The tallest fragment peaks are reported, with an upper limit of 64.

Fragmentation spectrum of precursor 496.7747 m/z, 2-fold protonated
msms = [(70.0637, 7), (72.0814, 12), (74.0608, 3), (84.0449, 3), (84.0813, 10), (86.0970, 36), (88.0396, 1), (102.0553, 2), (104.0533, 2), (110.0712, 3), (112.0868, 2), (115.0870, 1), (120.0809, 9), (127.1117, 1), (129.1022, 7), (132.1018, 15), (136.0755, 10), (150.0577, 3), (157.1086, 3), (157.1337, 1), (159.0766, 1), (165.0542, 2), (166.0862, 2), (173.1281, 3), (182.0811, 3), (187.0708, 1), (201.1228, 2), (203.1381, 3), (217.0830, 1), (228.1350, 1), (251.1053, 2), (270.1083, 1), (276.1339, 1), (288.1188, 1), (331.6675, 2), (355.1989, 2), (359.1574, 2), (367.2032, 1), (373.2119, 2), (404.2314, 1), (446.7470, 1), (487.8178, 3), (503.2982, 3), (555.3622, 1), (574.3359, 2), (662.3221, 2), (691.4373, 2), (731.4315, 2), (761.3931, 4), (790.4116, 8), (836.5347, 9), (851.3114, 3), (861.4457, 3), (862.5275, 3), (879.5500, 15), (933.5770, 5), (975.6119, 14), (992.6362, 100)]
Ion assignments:
132.1018: y1
203.1381: y2
404.2314: b3
503.2982: b4
574.3359: b5
790.4116: b7
861.4457: b8
270.1083: ATD-18 internal
288.1188: ATD internal
359.1574: ATDA internal
72.0814: Imm-V
74.0608: Imm-T
84.0449: Imm-Q-17
84.0813: Imm-K-17
86.0970: Imm-L/I
88.0396: Imm-D
120.0809: Imm-F
ID: KFQVATDAL
Probability: 99%
Also possible: nothing close
Modified residues: none
Monoisotopic mass: 991.5338 Da
Error: +1.0 ppm
Bond coverage: 5 of 8
Protein: Nuclear mitotic apparatus protein 1 (NUMA1, Q14980)
Position in protein: 1699-1707
Organism: Homo sapiens
Neutral mass: 991.535 Da
Residues the ladder does not order: K1-Q3, T6-D7

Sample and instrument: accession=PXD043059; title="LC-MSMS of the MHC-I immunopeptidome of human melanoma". Taxonomy: Homo sapiens. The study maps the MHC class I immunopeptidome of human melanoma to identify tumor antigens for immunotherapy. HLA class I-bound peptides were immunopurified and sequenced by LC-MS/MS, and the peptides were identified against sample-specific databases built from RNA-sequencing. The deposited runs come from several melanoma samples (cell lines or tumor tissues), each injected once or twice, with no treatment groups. Recorded for this sample: extract: MHC class I immunoprecipitated peptides. Enzyme field: none; sample not digested. The measurements were made on orbitrap.